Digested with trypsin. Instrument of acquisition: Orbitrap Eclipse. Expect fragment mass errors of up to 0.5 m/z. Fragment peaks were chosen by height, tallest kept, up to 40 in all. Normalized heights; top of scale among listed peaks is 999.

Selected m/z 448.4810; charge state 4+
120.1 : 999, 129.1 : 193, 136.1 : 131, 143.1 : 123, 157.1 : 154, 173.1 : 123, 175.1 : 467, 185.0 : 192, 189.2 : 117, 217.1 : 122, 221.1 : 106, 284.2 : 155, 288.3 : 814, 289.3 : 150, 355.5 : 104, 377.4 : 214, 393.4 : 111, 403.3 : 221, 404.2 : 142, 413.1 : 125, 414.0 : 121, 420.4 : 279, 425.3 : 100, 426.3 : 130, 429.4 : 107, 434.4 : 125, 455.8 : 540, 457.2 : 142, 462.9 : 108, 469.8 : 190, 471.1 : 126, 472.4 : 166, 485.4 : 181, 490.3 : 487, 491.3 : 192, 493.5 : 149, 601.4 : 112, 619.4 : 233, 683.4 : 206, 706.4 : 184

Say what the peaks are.
y1 +R: 175.1
y2 +L: 288.3
y3 +D: 403.3
y4 +S: 490.3
y5 +E: 619.4
y6 +S: 706.4
y8^2+ +AF: 462.9
b6: 683.4
b8^2+ +AL: 434.4
b9^2+ +A: 469.8
y5-18: 601.4
b8-18^2+: 425.3
a1: 129.1
imm(F): 120.1
y4 iso1: 491.3

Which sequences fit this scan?
1. RGEKPDALAFSESDLR, confident, 99%

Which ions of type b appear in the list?
b6, b8 and b9.

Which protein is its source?
Uncharacterized protein (TGME49_314265, S8G2Q6), residues 638 to 653.